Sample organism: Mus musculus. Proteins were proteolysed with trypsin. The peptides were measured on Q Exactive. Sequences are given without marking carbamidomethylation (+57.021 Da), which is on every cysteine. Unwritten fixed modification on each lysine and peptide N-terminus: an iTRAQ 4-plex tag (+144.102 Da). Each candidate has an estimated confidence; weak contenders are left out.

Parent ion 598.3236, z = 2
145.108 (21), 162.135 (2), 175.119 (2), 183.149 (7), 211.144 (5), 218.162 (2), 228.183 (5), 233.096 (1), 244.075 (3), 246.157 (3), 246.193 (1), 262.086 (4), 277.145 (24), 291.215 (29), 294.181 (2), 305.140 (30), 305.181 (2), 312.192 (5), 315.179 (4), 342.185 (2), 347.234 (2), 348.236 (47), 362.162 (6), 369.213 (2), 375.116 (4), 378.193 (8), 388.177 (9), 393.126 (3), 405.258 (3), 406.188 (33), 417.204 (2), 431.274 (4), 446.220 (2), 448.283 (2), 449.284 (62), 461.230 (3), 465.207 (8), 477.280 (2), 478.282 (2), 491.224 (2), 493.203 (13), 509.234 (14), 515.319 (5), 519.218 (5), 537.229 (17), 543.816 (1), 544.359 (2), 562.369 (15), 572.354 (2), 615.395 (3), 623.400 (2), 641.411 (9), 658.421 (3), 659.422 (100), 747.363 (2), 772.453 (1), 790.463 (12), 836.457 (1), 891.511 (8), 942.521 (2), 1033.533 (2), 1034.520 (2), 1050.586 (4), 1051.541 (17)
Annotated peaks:
291.215  y_1
348.236  y_2
449.284  y_3
562.369  y_4
659.422  y_5
790.463  y_6
891.511  y_7
305.140  b_1
406.188  b_2
537.229  b_3
747.363  b_5
431.274  y_3-H2O
544.359  y_4-H2O
641.411  y_5-H2O
772.453  y_6-H2O
388.177  b_2-H2O
519.218  b_3-H2O
277.145  a_1
378.193  a_2
509.234  a_3
183.149  int PL-CO
211.144  int PL
233.096  int TM
294.181  int PLT-H2O
312.192  int PLT
342.185  int MPL
369.213  int PLTG
145.108  whole tag
Putative peptide: CTMPLTGK, probability 0.99
Formula: C45[13C]6H90N12[15N]2O14S2
Monoisotopic mass: 1194.6344 Da
Error: -1.5 ppm
Explained intensity: 79%
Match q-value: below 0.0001
Precursor neutral mass: 1194.633 Da
Residues whose order the peaks leave open: none